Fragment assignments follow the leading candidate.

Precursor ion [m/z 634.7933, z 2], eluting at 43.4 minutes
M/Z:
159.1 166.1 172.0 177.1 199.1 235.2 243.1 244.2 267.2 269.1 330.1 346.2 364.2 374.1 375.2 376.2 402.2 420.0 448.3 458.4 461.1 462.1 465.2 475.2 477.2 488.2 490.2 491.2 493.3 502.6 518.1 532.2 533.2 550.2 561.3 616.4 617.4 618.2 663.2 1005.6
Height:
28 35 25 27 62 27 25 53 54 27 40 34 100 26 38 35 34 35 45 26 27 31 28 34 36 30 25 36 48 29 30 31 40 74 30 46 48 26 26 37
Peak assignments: 166.1 (y1 +F); 267.2 (y2 +T); 364.2 (y3 +P); 493.3 (y4 +E); 159.1 (b1 +[Carbamyl]-D); 330.1 (b3 +GN); 550.2 (b5 +YG); 663.2 (b6 +L); 475.2 (b4-H2O); 532.2 (b5-H2O); 533.2 (b5-NH3); 465.2 (a4)
Best hit: [Carbamyl]-DGNYGLIEPTF (very likely)
Mods: carbamylation on the N-terminus
Molecular formula: C57H81N13O20
Error: -0.0 ppm
Explained intensity: 36%
Bonds covered: 8 of 10
Observed mass: 1267.572 Da
Order not shown by the fragments: G2-N3, Y4-G5

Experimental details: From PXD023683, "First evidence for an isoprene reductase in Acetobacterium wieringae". The sample: organism: enrichment culture (Acetobacterium wieringae and Comamonas sp.); material: cells; medium: H2/bicarbonate minimal medium; treatment: no isoprene; time: 10 days. The enzyme used for digestion was trypsin. Instrument and fragmentation method: Orbitrap Fusion Lumos, HCD. Fragments were measured at unit resolution, so match them within 0.5 m/z.